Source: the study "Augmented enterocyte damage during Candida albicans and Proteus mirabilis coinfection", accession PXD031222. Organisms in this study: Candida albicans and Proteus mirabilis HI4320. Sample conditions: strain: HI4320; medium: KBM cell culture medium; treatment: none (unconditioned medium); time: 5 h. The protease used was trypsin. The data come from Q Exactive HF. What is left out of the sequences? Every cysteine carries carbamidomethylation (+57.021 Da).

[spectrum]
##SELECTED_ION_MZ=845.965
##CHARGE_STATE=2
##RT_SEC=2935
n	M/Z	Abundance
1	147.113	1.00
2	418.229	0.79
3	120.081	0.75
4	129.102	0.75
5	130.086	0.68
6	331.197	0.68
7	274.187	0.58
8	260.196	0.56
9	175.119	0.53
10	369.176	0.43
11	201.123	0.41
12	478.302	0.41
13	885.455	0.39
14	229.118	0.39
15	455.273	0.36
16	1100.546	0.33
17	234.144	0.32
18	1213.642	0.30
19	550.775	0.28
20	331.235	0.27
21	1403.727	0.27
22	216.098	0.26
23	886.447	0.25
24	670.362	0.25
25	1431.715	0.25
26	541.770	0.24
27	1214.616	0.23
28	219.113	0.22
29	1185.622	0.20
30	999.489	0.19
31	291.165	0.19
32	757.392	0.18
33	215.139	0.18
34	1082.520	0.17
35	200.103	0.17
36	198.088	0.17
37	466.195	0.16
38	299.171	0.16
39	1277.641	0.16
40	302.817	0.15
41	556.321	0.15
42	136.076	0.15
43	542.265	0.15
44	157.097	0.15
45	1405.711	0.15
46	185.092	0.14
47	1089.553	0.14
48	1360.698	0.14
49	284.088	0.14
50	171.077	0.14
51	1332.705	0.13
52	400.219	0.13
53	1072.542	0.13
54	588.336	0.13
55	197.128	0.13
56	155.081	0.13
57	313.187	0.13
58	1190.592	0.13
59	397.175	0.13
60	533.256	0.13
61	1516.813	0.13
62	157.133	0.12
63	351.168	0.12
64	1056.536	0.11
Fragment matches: y1 +K at 147.113, y2 +I at 260.196, y3 +A at 331.235, y4 +F at 478.302, b4 at 455.273, b5 +T at 556.321, b6 +N at 670.362, b7 +S at 757.392, b8 +Q at 885.455, b9 +N at 999.489, b10 +T at 1100.546, b10++ at 550.775, b11 +L at 1213.642, b12 +F at 1360.698, y1-H2O at 129.102, y1-NH3 at 130.086, y14-H2O at 1516.813, b10-H2O at 1082.520, b10-H2O++ at 541.770, b10-NH3++ at 542.265, a10 at 1072.542, a12 at 1332.705, TL-H2O internal at 197.128, TN-H2O internal at 198.088, QA internal at 200.103, VT internal at 201.123, TL internal at 215.139, TN internal at 216.098, FA internal at 219.113, QAV internal at 299.171, QAVT internal at 400.219, imm(F) at 120.081
Proposed sequence: RQAVTNSQNTLFAIK
Estimated confidence: very high, 99%
Modifications: none
Explained intensity: 56%
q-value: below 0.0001
Species: Proteus mirabilis
Observed mass: 1689.915 Da
Residues whose order the peaks leave open: R1-V4